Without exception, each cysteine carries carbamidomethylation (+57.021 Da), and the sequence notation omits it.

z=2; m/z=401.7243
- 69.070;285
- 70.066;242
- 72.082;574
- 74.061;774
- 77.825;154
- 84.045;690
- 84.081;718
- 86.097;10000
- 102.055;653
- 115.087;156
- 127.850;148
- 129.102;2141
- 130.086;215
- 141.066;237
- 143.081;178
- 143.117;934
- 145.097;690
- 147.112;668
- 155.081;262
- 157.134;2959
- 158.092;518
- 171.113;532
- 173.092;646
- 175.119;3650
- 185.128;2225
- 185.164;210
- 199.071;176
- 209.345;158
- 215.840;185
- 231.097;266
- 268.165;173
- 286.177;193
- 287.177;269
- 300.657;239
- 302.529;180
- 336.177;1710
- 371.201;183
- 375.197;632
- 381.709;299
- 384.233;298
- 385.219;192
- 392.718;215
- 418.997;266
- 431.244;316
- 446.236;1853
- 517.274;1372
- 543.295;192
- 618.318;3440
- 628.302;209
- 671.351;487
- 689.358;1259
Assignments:
175.119 → y1
375.197 → y3
446.236 → y4
517.274 → y5
618.318 → y6
689.358 → y7
185.128 → b2
286.177 → b3
158.092 → y1-17
300.657 → y6-18^2
671.351 → y7-18
336.177 → y7-18^2
268.165 → b3-18
157.134 → a2
392.718 → parent-18^2
115.087 → int(AA-28)
143.081 → int(AA)
145.097 → int(AT-28)
155.081 → int(AT-18)
173.092 → int(AT)
74.061 → imm(T)
84.045 → imm(E-18)
86.097 → imm(L/I)
102.055 → imm(E)
Leading candidate: IATAAAER
Confidence in the match: 99%
Alternatives: -
Elemental formula: C33H59N11O12; Calculated monoisotopic mass: 801.4345 Da; Error: -0.5 ppm; Share of listed intensity explained: 77%; Backbone bonds with an ion: 6 of 7; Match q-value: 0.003; Source protein: R3H domain-containing protein (FRAAL6880, Q0RAN8); Precursor neutral mass: 801.434 Da; Order not fixed by the main ion series: A6-E7

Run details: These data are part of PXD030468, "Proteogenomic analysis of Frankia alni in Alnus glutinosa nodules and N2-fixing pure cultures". Material from Frankia alni was analysed. The sample: strain: ACN14a. The peptides come from proteins digested with trypsin. Source instrument: Q Exactive HF.